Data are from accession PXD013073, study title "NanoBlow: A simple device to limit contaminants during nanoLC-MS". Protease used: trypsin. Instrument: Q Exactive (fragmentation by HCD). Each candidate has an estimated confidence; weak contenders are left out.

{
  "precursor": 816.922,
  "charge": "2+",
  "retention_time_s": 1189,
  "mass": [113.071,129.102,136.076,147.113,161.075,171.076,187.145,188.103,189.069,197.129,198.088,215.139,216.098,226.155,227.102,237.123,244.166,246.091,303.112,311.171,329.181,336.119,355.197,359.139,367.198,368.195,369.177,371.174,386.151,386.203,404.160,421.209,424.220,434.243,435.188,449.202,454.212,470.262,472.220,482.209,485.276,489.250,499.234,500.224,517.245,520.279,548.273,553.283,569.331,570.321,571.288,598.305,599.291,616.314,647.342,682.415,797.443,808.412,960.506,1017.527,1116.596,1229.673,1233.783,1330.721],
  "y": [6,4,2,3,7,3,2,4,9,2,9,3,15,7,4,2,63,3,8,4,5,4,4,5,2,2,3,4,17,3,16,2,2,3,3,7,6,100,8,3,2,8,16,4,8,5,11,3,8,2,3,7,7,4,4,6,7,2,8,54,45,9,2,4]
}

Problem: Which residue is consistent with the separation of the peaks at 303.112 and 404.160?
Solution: Gap: 101.048 | Match: threonine (T) | Residue mass: 101.048

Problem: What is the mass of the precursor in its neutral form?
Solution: Computed: 1631.829 Da. Method: (m/z − 1.00728) × 2.

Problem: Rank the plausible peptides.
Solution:
* GMNTLVGYDLVPEPK (firm)

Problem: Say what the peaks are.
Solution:
| m/z | ion |
|---|---|
| 147.113 | y1 |
| 244.166 | y2 |
| 470.262 | y4 |
| 569.331 | y5 |
| 682.415 | y6 |
| 797.443 | y7 |
| 960.506 | y8 |
| 1017.527 | y9 |
| 1116.596 | y10 |
| 1229.673 | y11 |
| 1330.721 | y12 |
| 189.069 | b2 |
| 303.112 | b3 |
| 404.160 | b4 |
| 517.245 | b5 |
| 616.314 | b6 |
| 129.102 | y1-H2O |
| 226.155 | y2-H2O |
| 355.197 | y3-H2O |
| 386.151 | b4-H2O |
| 499.234 | b5-H2O |
| 598.305 | b6-H2O |
| 599.291 | b6-NH3 |
| 161.075 | a2 |
| 489.250 | a5 |
| 808.412 | parent-NH3 2+ |
| 187.145 | int TL-CO |
| 188.103 | int NT-CO |
| 197.129 | int VP |
| 198.088 | int NT-H2O |
| 215.139 | int TL |
| 216.098 | int NT |
| 227.102 | int PE |
| 246.091 | int MN |
| 311.171 | int NTL-H2O |
| 329.181 | int NTL |
| 336.119 | int GYD |
| 435.188 | int VGYD |
| 449.202 | int GYDL |
| 136.076 | immonium Y |

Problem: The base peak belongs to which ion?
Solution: That peak, m/z 470.262, is y4: the last 4 residues (PEPK), charge 1+.

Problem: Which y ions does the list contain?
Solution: y1, y2, y4, y5, y6, y7, y8, y9, y10, y11 and y12.

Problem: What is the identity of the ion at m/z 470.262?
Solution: The ion y4 accounts for m/z 470.262: the last 4 residues (PEPK), charge 1+.

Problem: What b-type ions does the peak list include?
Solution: b2, b3, b4, b5 and b6.